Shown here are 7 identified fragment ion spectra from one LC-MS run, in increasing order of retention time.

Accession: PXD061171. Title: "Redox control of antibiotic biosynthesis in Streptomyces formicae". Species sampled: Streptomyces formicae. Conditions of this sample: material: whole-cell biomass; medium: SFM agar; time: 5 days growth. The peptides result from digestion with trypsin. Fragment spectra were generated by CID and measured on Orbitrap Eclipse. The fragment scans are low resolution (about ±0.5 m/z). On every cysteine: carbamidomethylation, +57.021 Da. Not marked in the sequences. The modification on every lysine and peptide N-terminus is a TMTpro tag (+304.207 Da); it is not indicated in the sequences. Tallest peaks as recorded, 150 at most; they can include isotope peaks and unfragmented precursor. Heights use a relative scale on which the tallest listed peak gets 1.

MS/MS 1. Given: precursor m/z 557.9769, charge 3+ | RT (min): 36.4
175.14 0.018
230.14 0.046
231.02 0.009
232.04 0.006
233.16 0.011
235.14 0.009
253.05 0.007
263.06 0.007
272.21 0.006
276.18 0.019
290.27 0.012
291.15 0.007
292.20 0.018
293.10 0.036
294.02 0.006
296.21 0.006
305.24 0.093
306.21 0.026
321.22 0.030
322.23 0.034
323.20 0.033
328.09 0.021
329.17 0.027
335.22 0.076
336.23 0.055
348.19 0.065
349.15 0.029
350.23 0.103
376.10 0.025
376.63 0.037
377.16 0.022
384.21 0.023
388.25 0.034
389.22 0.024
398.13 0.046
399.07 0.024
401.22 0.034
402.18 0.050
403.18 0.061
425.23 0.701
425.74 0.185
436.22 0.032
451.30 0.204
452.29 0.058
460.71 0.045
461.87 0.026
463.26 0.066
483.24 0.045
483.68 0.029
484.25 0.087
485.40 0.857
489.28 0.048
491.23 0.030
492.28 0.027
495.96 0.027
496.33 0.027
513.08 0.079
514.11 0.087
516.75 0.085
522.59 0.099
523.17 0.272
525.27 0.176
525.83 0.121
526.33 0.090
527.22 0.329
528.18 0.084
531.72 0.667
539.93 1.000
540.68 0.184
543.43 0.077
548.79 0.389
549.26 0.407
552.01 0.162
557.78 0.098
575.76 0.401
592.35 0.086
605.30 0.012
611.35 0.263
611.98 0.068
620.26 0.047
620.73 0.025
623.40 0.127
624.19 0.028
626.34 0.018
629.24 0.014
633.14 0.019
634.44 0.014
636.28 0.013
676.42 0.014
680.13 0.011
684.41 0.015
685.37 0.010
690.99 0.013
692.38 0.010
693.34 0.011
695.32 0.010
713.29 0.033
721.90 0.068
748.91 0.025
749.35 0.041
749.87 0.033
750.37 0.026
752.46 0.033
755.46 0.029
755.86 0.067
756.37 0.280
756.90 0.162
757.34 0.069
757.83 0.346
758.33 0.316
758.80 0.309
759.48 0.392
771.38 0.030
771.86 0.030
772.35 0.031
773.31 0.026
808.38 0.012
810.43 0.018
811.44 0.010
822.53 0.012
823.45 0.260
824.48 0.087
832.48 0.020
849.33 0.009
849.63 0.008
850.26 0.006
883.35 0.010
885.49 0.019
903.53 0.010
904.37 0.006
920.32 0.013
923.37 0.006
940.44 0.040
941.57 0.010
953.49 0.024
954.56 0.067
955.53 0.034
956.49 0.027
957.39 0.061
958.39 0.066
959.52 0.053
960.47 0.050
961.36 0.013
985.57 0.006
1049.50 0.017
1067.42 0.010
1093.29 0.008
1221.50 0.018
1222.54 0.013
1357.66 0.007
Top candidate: RVSSDAEGDK (90%)
Monoisotopic mass: 1670.9085 Da
Precursor mass error: +0.2 ppm
Labelled peaks: 451.30 (y1 +K), 623.40 (y3 +GD), 752.46 (y4 +E), 823.45 (y5 +A), 425.23 (b5²⁺), 525.27 (b7²⁺ +AE), 611.35 (b9²⁺ +GD), 516.75 (b7-NH3²⁺ or b7-H2O²⁺), 552.01 (precursor-H2O³⁺), 452.29 (y1+i), 824.48 (y5+i)

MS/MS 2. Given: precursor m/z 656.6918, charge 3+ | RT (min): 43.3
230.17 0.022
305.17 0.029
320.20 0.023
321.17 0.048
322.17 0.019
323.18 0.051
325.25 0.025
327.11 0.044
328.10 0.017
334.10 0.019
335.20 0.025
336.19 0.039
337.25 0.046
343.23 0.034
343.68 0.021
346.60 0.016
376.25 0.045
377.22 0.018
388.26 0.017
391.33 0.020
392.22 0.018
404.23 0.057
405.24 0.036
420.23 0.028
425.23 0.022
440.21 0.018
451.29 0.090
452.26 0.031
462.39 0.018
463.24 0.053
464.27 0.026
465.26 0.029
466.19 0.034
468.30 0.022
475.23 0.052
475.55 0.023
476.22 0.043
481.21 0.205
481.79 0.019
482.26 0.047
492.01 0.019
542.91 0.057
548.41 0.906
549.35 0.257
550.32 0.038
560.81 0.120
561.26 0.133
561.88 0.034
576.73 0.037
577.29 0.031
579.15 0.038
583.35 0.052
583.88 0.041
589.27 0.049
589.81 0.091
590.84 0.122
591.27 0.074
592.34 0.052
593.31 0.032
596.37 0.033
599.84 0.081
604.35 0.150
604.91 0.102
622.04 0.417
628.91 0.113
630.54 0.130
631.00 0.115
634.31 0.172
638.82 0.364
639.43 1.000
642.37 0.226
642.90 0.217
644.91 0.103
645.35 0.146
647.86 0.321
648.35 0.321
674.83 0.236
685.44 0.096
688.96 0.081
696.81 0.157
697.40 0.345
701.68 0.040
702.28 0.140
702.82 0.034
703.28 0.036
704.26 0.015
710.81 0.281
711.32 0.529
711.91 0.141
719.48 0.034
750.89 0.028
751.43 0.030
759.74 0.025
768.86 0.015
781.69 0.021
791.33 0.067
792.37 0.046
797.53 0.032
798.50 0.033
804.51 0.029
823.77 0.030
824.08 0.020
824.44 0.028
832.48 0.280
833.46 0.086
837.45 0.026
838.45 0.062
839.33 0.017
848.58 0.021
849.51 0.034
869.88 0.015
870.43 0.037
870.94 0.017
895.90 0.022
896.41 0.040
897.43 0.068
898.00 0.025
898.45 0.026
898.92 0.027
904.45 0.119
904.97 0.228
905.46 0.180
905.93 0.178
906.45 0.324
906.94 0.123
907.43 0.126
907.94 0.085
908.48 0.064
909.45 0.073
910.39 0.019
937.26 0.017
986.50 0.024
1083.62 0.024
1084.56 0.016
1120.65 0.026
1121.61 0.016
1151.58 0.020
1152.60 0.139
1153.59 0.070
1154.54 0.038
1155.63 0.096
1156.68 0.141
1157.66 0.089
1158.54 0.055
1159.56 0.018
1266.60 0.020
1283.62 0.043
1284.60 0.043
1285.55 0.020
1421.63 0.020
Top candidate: YSHVGTGNYHPK (99%)
Monoisotopic mass: 1967.0510 Da
Precursor mass error: +1.3 ppm
Labelled peaks: 451.29 (y1 +K), 548.41 (y2 +P), 685.44 (y3 +H), 589.81 (y8²⁺), 638.82 (y9²⁺ +V), 468.30 (b1 +Y), 791.33 (b4 +SHV), 1283.62 (b9), 642.37 (b9²⁺), 711.32 (b10²⁺ +H), 560.81 (y7²⁺ or b8²⁺), 452.26 (y1+i), 549.35 (y2+i), 1284.60 (b9+i)

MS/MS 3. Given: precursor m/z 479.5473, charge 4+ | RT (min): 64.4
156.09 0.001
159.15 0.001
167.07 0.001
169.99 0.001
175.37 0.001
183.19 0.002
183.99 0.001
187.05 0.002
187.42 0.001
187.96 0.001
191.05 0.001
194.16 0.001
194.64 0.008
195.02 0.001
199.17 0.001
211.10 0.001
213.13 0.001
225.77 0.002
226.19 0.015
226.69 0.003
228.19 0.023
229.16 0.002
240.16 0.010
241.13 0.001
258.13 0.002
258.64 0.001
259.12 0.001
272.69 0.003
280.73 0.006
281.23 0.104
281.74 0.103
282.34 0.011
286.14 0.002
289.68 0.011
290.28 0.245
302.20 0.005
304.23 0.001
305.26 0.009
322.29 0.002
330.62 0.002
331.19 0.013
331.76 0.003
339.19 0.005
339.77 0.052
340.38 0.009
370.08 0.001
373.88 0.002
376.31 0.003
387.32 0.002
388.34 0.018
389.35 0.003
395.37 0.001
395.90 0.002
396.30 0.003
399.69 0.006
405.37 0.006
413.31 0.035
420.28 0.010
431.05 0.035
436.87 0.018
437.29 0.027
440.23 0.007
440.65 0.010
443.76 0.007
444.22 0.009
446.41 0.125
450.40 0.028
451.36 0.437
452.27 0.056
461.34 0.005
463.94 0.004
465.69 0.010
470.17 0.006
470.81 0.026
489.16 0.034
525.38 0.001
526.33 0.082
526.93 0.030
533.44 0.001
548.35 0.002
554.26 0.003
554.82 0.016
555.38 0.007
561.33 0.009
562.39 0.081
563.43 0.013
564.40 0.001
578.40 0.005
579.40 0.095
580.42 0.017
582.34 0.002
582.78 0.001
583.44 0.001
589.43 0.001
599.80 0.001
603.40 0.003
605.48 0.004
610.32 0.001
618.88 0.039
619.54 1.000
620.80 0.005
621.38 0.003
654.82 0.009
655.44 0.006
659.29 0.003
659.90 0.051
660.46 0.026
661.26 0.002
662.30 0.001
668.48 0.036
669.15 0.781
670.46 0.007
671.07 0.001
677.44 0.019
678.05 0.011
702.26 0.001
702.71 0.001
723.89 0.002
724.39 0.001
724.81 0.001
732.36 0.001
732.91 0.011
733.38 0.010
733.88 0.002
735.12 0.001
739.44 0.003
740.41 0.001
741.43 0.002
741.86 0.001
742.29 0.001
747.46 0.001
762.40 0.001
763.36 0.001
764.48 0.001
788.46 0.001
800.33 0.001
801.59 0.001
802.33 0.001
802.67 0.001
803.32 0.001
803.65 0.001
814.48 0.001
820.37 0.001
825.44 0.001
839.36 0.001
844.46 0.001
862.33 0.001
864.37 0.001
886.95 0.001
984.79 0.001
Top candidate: AVQVHLVGEVQK (90%)
Monoisotopic mass: 1914.1548 Da
Precursor mass error: +2.8 ppm
Labelled peaks: 451.36 (y1 +K), 579.40 (y2 +Q), 290.28 (y2²⁺), 339.77 (y3²⁺ +V), 526.33 (b7²⁺), 619.54 (b9²⁺ +GE), 669.15 (b10²⁺ +V), 562.39 (y2-NH3), 659.90 (b10-H2O²⁺), 452.27 (y1+i), 563.43 (y2-NH3+i), 580.42 (y2+i)

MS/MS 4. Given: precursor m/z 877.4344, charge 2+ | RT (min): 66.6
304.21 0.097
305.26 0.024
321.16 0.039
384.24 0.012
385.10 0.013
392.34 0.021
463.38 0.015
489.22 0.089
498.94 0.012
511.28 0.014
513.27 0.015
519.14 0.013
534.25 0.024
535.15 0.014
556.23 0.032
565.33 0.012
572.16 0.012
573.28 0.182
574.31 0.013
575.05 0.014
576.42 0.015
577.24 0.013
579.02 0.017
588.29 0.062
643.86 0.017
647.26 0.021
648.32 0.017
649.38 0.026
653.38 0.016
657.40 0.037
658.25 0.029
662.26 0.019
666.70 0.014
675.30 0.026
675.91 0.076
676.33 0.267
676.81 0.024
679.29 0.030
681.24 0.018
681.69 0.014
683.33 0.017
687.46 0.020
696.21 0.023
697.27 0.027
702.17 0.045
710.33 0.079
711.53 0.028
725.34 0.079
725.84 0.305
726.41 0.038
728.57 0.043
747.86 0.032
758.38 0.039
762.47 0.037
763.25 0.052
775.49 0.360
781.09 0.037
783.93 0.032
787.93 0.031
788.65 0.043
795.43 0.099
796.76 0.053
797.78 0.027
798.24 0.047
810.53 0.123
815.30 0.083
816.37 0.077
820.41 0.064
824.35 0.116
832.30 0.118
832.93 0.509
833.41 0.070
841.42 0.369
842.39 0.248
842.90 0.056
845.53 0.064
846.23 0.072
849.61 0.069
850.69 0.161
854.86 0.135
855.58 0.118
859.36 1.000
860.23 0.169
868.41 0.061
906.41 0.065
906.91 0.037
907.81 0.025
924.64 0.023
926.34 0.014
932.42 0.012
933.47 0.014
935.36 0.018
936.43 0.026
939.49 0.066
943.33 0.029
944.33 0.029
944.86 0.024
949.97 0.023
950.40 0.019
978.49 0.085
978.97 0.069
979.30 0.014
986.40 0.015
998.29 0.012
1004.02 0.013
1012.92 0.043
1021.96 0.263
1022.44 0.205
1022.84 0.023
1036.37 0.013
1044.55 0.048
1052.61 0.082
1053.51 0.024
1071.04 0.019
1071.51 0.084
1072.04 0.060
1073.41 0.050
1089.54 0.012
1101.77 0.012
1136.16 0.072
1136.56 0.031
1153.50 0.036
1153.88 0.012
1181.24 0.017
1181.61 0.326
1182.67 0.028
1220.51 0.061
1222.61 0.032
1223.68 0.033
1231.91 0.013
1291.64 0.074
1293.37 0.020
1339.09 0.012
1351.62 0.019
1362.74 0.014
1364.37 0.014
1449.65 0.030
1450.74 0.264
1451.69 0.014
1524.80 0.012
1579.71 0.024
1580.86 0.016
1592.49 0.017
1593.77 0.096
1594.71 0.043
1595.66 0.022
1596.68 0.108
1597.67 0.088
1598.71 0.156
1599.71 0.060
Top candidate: SAAFEELEPGDER (90%)
Monoisotopic mass: 1752.8491 Da
Precursor mass error: +2.9 ppm
Labelled peaks: 304.21 (y2 +ER), 573.28 (y5 +PGD), 815.30 (y7 +LE), 1073.41 (y9 +EE), 1220.51 (y10 +F), 1291.64 (y11 +A), 392.34 (b1 +S), 534.25 (b3 +AA), 810.53 (b5 +FE), 939.49 (b6 +E), 1052.61 (b7 +L), 1181.61 (b8 +E), 1450.74 (b11 +PGD), 1579.71 (b12 +E), 556.23 (y5-NH3), 574.31 (y5+i), 1053.51 (b7+i), 1182.67 (b8+i), 1451.69 (b11+i), 1580.86 (b12+i)

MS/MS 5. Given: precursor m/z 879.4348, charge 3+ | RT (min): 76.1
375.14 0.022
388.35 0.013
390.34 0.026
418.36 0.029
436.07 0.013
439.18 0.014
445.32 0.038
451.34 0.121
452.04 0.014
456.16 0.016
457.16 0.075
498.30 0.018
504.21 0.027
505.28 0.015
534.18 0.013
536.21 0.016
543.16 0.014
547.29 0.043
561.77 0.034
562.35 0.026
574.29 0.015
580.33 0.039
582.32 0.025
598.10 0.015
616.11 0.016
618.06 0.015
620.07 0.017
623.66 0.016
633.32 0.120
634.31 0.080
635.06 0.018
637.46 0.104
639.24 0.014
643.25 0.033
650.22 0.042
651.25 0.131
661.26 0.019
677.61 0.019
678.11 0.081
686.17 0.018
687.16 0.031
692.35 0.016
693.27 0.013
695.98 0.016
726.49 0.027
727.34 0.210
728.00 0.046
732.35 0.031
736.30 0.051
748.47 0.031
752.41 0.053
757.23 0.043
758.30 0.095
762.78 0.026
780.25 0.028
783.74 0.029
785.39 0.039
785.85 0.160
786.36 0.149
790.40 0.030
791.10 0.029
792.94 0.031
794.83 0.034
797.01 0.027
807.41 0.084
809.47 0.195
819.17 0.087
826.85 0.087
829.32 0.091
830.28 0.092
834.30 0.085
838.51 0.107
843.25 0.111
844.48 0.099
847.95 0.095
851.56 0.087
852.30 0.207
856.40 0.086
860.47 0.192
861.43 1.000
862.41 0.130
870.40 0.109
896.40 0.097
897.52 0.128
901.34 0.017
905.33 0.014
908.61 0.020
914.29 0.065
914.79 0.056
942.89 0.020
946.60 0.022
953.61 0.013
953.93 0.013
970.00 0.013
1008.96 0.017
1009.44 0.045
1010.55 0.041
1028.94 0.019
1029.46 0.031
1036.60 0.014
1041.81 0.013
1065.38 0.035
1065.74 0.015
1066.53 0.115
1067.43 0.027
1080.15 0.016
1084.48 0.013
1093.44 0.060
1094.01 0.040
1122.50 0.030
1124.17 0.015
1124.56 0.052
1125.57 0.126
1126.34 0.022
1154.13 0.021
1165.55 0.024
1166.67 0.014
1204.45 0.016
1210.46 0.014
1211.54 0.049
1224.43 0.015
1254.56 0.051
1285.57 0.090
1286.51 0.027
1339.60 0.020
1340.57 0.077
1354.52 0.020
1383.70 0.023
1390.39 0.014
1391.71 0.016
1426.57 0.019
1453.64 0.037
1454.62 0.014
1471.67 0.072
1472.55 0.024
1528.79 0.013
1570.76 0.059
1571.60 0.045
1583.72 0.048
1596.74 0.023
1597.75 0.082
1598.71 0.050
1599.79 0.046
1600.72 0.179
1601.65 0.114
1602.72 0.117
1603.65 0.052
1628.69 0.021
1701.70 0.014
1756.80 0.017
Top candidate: EMLEEEGYSVVGEAGDGEK (99%)
Monoisotopic mass: 2635.2820 Da
Precursor mass error: +0.2 ppm
Labelled peaks: 451.34 (y1 +K), 580.33 (y2 +E), 637.46 (y3 +G), 752.41 (y4 +D), 809.47 (y5 +G), 1009.44 (y7 +EA), 1066.53 (y8 +G), 1165.55 (y9 +V), 633.32 (y10²⁺ +V), 758.30 (y12²⁺ +YS), 807.41 (b4), 1122.50 (b7 +EEG), 1285.57 (b8 +Y), 1471.67 (b10 +SV), 1570.76 (b11 +V), 785.85 (b11²⁺), 562.35 (y2-H2O), 547.29 (b2-H2O), 727.34 (b10-H2O²⁺), 678.11 (b9-H2O²⁺ or b3), 1067.43 (y8+i), 1166.67 (y9+i), 1286.51 (b8+i), 1472.55 (b10+i), 1571.60 (b11+i)

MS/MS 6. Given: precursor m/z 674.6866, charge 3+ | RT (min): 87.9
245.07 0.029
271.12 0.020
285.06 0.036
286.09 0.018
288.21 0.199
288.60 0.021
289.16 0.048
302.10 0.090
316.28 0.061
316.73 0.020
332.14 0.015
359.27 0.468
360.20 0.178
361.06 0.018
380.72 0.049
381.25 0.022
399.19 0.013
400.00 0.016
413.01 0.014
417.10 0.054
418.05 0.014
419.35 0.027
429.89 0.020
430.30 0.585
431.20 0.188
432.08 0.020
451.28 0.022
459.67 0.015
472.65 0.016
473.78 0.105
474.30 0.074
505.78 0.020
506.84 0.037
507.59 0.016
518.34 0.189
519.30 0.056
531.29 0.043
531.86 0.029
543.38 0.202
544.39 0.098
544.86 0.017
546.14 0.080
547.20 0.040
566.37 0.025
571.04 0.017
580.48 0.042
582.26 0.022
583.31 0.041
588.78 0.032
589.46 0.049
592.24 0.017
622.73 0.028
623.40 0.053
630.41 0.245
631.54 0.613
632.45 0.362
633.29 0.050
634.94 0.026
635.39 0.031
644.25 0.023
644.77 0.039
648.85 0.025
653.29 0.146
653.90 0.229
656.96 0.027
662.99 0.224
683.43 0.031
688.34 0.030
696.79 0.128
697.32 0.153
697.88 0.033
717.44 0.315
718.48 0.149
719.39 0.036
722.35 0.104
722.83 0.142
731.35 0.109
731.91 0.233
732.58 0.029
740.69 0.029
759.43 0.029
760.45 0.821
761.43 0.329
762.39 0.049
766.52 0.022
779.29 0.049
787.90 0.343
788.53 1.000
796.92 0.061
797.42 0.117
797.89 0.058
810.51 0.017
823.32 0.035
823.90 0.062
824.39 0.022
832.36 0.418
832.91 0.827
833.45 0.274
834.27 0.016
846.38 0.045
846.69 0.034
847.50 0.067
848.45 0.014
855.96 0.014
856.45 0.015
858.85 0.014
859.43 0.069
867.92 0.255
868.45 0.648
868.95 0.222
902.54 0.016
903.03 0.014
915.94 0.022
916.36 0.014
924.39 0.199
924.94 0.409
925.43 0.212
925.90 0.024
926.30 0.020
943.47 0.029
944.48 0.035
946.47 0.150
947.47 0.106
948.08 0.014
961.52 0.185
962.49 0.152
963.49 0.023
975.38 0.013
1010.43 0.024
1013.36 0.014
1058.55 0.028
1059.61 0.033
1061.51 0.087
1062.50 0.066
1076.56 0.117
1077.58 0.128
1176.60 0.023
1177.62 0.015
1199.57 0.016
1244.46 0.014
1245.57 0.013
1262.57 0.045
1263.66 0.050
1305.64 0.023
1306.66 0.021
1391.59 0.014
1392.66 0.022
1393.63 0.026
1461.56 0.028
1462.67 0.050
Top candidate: NVLEWDDESSLAALR (99%)
Monoisotopic mass: 2021.0390 Da
Precursor mass error: -0.5 ppm
Labelled peaks: 288.21 (y2 +LR), 359.27 (y3 +A), 430.30 (y4 +A), 543.38 (y5 +L), 630.41 (y6 +S), 717.44 (y7 +S), 961.52 (y9 +DE), 1076.56 (y10 +D), 1262.57 (y11 +W), 419.35 (b1 +N), 518.34 (b2 +V), 760.45 (b4 +LE), 946.47 (b5 +W), 473.78 (b5²⁺), 1061.51 (b6 +D), 1176.60 (b7 +D), 588.78 (b7²⁺), 1305.64 (b8 +E), 653.29 (b8²⁺), 1392.66 (b9 +S), 697.32 (b9²⁺), 796.92 (b11²⁺ +SL), 832.36 (b12²⁺ +A), 867.92 (b13²⁺ +A), 924.94 (b14²⁺ +L), 943.47 (y9-H2O), 1058.55 (y10-H2O), 731.35 (b10-H2O²⁺), 787.90 (b11-H2O²⁺), 631.54 (b3 or y11²⁺), 431.20 (y4+i), 519.30 (b2+i), 544.39 (y5+i), 718.48 (y7+i), 761.43 (b4+i), 947.47 (b5+i), 1062.50 (b6+i), 1177.62 (b7+i), 1306.66 (b8+i)

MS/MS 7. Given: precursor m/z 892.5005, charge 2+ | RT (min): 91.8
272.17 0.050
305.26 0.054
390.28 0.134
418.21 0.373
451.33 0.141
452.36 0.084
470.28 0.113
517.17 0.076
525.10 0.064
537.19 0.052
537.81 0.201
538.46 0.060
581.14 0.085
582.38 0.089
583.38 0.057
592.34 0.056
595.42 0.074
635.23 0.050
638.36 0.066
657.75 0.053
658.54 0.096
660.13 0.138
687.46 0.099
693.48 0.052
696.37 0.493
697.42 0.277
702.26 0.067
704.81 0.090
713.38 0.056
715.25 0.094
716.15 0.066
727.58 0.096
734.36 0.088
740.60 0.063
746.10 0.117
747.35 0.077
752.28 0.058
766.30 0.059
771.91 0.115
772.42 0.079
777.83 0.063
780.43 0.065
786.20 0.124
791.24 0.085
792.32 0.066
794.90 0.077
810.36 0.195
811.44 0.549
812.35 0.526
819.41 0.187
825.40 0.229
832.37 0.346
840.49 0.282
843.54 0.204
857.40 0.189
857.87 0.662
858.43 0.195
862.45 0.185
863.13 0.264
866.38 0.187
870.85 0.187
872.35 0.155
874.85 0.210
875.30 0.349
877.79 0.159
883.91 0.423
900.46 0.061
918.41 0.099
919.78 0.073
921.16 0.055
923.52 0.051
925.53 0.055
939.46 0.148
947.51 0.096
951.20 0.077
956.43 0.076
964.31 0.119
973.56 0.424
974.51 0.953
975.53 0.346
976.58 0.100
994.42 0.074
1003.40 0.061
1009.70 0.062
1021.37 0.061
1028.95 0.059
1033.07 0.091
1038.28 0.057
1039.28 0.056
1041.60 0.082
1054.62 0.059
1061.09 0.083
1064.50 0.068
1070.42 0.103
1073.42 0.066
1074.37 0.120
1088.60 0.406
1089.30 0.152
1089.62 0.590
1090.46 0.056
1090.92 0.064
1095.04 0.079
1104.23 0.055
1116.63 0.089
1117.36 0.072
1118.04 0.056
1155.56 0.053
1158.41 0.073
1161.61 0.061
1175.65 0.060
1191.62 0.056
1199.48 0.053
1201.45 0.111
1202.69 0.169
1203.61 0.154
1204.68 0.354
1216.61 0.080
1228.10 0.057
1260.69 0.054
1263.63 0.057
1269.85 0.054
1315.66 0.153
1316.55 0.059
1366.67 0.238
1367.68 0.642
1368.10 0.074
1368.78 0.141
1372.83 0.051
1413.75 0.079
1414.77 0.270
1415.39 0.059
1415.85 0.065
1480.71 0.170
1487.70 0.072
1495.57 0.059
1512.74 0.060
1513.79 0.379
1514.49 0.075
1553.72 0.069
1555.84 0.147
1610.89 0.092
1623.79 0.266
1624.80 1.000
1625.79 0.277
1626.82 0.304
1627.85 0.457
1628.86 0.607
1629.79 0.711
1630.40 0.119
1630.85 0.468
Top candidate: LYDDYVQLVVPR (99%)
Monoisotopic mass: 1782.9841 Da
Precursor mass error: +1.3 ppm
Labelled peaks: 272.17 (y2 +PR), 470.28 (y4 +VV), 583.38 (y5 +L), 810.36 (y7 +VQ), 973.56 (y8 +Y), 1088.60 (y9 +D), 1203.61 (y10 +D), 1366.67 (y11 +Y), 418.21 (b1 +L), 696.37 (b3 +YD), 811.44 (b4 +D), 974.51 (b5 +Y), 1201.45 (b7 +VQ), 1413.75 (b9 +LV), 1512.74 (b10 +V), 956.43 (b5-H2O), 390.28 (a1), 883.91 (precursor-H2O²⁺), 697.42 (b3+i), 975.53 (b5+i)